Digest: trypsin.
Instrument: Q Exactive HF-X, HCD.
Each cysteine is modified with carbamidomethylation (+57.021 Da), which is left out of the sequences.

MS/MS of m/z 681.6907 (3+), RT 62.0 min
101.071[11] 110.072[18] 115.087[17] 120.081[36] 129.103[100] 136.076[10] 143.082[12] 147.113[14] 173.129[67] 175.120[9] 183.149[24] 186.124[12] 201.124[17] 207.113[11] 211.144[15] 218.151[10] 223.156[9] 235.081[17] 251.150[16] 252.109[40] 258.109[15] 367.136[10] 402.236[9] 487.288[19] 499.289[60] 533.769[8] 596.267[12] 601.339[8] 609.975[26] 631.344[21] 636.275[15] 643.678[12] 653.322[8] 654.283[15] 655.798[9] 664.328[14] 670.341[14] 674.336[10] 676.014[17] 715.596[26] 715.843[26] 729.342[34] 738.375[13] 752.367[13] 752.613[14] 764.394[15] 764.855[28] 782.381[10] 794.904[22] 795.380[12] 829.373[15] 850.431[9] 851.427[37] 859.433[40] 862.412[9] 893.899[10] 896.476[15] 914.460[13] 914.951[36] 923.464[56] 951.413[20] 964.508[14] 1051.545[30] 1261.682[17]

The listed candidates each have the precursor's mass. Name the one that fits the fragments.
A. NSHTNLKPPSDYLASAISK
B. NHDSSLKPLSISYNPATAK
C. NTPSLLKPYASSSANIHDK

Option B: NHDSSLKPLSISYNPATAK.

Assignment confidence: firm
Marked peaks:
ion	m/z
y1-18	129.103
b2	252.109
y8	851.427
y10	1051.545
y12^2	631.344
y5	487.288
imm(H)	110.072
y2-17	201.124
b2-17	235.081
y12	1261.682
p-17^3	676.014
b6	654.283
b6-18	636.275
y17^2	896.476
y7	764.394
y1	147.113
y9	964.508
y18^3	643.678
y2	218.151
b3	367.136
imm(Y)	136.076
b7	782.381
b8-17	862.412